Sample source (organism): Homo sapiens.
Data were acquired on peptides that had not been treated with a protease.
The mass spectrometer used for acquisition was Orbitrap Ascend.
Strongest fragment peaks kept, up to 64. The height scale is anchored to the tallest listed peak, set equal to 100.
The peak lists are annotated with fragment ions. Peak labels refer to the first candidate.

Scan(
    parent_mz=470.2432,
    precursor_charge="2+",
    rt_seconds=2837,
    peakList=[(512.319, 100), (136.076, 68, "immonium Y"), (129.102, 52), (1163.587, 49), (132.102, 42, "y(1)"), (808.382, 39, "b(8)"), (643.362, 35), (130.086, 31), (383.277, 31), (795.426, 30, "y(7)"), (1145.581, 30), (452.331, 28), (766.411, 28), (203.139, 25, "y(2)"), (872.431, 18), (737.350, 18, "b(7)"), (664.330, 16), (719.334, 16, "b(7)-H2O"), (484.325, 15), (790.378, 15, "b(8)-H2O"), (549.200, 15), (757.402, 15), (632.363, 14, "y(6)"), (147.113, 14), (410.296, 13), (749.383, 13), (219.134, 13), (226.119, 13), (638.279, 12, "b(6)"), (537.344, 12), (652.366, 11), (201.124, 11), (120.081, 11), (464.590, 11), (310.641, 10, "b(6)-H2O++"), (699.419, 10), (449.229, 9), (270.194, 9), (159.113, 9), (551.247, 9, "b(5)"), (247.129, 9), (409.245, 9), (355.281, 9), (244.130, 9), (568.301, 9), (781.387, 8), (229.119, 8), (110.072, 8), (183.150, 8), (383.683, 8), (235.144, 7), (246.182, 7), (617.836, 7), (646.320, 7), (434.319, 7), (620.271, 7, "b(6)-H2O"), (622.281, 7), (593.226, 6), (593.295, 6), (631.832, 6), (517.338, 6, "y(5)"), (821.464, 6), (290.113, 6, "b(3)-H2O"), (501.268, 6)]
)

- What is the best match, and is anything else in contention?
  GSYDKSVAL
Confidence in the match: 99%
Apparently also in the isolation window: RILEMNDKYVK/3 at m/z 470.26, with 147.113 (y(1)), 246.182 (y(2)), 270.194 (b(2)), 383.277 (b(3)), 409.245 (y(3)), 512.319 (b(4)), 537.344 (y(4)), 643.362 (b(5)), 652.366 (y(5)), 757.402 (b(6)), 766.411 (y(6)), 872.431 (b(7)), 1163.587 (b(9))